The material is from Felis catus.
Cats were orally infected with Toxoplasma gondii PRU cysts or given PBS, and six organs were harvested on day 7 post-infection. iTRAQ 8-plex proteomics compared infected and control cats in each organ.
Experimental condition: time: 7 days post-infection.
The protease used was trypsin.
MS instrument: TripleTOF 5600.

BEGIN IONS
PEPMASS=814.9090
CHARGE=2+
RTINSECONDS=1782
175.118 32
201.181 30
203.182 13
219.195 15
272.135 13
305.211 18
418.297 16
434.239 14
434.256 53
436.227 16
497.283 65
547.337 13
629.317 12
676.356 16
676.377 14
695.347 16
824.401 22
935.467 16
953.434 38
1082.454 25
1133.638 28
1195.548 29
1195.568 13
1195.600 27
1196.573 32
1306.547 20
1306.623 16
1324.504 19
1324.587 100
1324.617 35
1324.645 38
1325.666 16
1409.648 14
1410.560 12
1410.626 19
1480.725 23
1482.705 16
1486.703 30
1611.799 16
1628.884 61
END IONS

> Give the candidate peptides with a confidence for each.
[+304.2054]-ELEEETSAFNR
Estimated probability: 0.99
Runners-up: none

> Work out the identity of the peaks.
175.118: y1
272.135: y2-NH3
305.211: intact tag
434.256: b1
436.227: y3
547.337: b2
676.377: b3
695.347: y6
824.401: y7
953.434: y8
1082.454: y9
1195.568: y10